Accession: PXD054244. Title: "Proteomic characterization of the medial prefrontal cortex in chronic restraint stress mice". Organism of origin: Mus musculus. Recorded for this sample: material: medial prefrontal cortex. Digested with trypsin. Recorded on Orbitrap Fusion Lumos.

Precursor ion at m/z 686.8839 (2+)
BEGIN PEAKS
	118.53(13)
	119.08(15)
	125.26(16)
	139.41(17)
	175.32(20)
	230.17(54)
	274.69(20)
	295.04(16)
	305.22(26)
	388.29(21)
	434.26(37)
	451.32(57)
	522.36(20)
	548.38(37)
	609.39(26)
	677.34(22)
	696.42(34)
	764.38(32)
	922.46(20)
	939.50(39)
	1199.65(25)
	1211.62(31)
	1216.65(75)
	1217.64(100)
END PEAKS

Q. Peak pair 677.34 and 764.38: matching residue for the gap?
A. The two peaks differ by 87.04; this matches serine (S), residue mass 87.03.

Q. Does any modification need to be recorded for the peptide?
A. Yes. To be listed: a TMTpro tag on the N-terminus and a TMTpro tag on K7.

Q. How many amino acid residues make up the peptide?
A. Number of residues: 7.

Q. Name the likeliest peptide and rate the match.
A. (tmtpro)-ENESSAK(tmtpro)
Posterior probability: 0.98
Next best: -

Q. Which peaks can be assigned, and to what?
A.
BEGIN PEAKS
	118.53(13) unknown
	119.08(15) unknown
	125.26(16) unknown
	139.41(17) unknown
	175.32(20) unknown
	230.17(54) unknown
	274.69(20) unknown
	295.04(16) unknown
	305.22(26) tag ion
	388.29(21) unknown
	434.26(37) b1
	451.32(57) y1
	522.36(20) y2
	548.38(37) unknown
	609.39(26) y3
	677.34(22) b3
	696.42(34) y4
	764.38(32) b4
	922.46(20) b6
	939.50(39) y6
	1199.65(25) unknown
	1211.62(31) unknown
	1216.65(75) unknown
	1217.64(100) unknown
END PEAKS

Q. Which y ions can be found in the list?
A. y1, y2, y3, y4 and y6.